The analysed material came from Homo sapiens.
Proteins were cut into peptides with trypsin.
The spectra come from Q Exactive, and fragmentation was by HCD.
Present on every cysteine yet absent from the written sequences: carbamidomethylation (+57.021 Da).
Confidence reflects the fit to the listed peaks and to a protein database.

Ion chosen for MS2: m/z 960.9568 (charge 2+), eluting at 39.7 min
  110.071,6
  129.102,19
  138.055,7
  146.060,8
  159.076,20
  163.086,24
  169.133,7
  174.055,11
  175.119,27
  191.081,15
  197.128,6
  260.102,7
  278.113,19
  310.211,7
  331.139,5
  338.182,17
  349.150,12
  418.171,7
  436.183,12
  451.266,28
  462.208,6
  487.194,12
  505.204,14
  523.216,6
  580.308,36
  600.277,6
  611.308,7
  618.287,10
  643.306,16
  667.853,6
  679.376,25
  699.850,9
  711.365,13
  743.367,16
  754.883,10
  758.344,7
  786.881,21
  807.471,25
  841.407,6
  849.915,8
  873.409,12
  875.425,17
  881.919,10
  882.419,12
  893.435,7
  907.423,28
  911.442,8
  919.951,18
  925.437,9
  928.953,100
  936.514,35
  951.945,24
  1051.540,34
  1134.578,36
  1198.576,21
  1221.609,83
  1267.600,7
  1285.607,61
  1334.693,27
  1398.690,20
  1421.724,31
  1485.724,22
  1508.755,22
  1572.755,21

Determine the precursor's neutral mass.
Multiplying (m/z − 1.00728) by 2 gives a neutral mass of 1919.899 Da.

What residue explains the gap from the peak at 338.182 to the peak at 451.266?
The residue matching the gap of 113.084 is leucine or isoleucine (L/I), residue mass 113.084.

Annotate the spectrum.
175.119 → y1
338.182 → y2
451.266 → y3
580.308 → y4
679.376 → y5
807.471 → y6
936.514 → y7
1051.540 → y8
1198.576 → y9
1285.607 → y10
643.306 → y10++
1398.690 → y11
699.850 → y11++
1485.724 → y12
743.367 → y12++
1572.755 → y13
786.881 → y13++
881.919 → y14++
925.437 → y15++
159.076 → b2
349.150 → b3
436.183 → b4
523.216 → b5
1134.578 → y9-CH4SO
1221.609 → y10-CH4SO
1267.600 → y10-H2O
611.308 → y10-CH4SO++
1334.693 → y11-CH4SO
667.853 → y11-CH4SO++
1421.724 → y12-CH4SO
711.365 → y12-CH4SO++
1508.755 → y13-CH4SO
754.883 → y13-CH4SO++
849.915 → y14-CH4SO++
873.409 → y14-NH3++
893.435 → y15-CH4SO++
331.139 → b3-H2O
418.171 → b4-H2O
505.204 → b5-H2O
618.287 → b6-H2O
928.953 → precursor-CH4SO++
951.945 → precursor-H2O++
260.102 → int. SW[+3.9949]-H2O
278.113 → int. SW[+3.9949]
882.419 → y14++ 13C

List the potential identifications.
ASW[+3.9949]SSLSM[+15.9949]DEKVELYR
Est. probability: 0.90

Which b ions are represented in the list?
b2, b3, b4 and b5.